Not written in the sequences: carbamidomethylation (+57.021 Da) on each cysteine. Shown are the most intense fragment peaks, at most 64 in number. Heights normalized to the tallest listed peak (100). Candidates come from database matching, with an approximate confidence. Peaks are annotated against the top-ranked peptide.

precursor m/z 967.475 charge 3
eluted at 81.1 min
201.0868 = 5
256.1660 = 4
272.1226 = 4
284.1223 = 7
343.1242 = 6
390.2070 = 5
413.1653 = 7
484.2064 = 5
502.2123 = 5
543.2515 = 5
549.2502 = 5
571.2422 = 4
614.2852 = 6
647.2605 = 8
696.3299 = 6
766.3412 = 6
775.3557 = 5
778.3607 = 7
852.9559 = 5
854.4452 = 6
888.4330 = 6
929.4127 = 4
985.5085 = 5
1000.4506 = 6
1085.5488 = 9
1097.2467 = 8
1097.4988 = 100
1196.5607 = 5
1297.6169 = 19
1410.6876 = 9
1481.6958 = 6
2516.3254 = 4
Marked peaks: 390.2070 (y(3) +SQR) | 766.3412 (y(6) +FND) | 929.4127 (y(7) +Y) | 1000.4506 (y(8) +A) | 1097.4988 (y(9) +P) | 549.2502 (y(9)^2) | 1196.5607 (y(10) +V) | 1297.6169 (y(11) +T) | 1410.6876 (y(12) +I) | 502.2123 (b(5)) | 778.3607 (b(7) +YL) | 284.1223 (b(3)-H2O) | 413.1653 (b(4)-H2O) | 484.2064 (b(5)-H2O) | 647.2605 (b(6)-H2O) | 201.0868 (int(AE)) | 272.1226 (int(AEA))
Top candidate: ETAEAYLGGTVNNAVITVPAYFNDSQR (good)
Molecular formula: C127H194N34O44 | Calculated monoisotopic mass: 2899.3988 Da | Share of listed intensity explained: 71% | Cleavages seen: 10 of 26 | Species: Aspergillus brasiliensis | Measured neutral mass: 2899.403 Da | Residues the ladder does not order: E1-A5, Y6-L7, G8-V15, F22-D24, S25-R27

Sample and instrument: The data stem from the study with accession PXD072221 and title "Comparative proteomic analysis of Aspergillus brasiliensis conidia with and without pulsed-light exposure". This one is from Aspergillus brasiliensis CBS 101740. Sample details: strain: CBS 101740; material: conidia; treatment: untreated control; dose: 0 J/cm2. Enzyme: trypsin. Instrument = Q Exactive HF.